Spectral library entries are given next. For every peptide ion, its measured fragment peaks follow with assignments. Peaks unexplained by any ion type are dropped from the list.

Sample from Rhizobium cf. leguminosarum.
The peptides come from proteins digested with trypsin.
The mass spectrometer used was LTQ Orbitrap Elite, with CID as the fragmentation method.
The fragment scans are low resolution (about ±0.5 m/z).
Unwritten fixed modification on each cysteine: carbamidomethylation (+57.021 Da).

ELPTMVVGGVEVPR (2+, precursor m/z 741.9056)
272.01=0.18 "y2"
371.05=0.10 "y3"
500.17=0.17 "y4"
554.16=0.10 "b5-H2O"
572.17=0.06 "b5"
599.27=0.06 "y5"
620.81=1.00 "y12^2"
653.26=0.14 "b6-H2O"
656.22=0.25 "y6"
671.32=0.15 "b6"
713.32=0.61 "y7"
714.12=0.06 "y7 iso1"
732.77=0.10 "p-H2O^2"
752.27=0.05 "b7-H2O"
770.35=0.20 "b7"
809.29=0.05 "b8-H2O"
812.38=0.46 "y8"
813.28=0.07 "y8 iso1"
827.35=0.10 "b8"
911.51=0.23 "y9"
912.50=0.05 "y9 iso1"
965.39=0.08 "b10-H2O"
983.52=0.09 "b10"
1112.53=0.11 "b11"
1193.55=0.06 "b12-H2O"
1211.57=0.28 "b12"
1212.51=0.06 "b12 iso1"
1240.63=0.07 "y12"
Confidence: 99%

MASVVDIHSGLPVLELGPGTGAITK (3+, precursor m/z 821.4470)
590.16=0.04 "y6"
676.76=0.13 "y14^2"
710.39=0.10 "b14^2"
744.27=0.73 "y8"
745.21=0.13 "y8 iso1"
765.82=0.13 "b15-H2O^2"
774.77=0.32 "b15^2"
801.35=1.00 "y9"
802.30=0.24 "y9 iso1"
831.42=0.08 "b16^2"
850.90=0.16 "b17-H2O^2"
859.84=0.48 "b17^2"
914.43=0.16 "y10"
915.36=0.04 "y10 iso1"
987.43=0.15 "b20^2"
1043.47=0.08 "y11"
1051.96=0.10 "b22^2"
1108.01=0.16 "b23^2"
1110.38=0.22 "b11"
1111.47=0.08 "b11 iso1"
1130.53=0.04 "y23^2"
1158.61=0.08 "b24^2"
Confidence: 99%

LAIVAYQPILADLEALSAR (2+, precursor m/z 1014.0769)
631.19=0.13 "b6"
646.18=0.05 "y6"
759.27=0.21 "y7 or b7"
874.34=0.11 "y8"
875.20=0.05 "y8 iso1"
945.34=0.09 "y9"
1058.33=0.08 "y10"
1059.38=0.05 "y10 iso1"
1268.53=1.00 "y12"
1269.53=0.74 "y12 iso1"
1379.60=0.04 "y13-NH3"
1380.54=0.04 "y13-NH3 iso1"
1396.59=0.22 "y13"
1397.51=0.15 "y13 iso1"
1510.61=0.06 "b14"
1559.64=0.21 "y14"
1560.63=0.15 "y14 iso1"
1630.66=0.10 "y15"
1631.65=0.08 "y15 iso1"
1694.77=0.06 "b16"
1695.76=0.07 "b16 iso1"
Confidence: 99%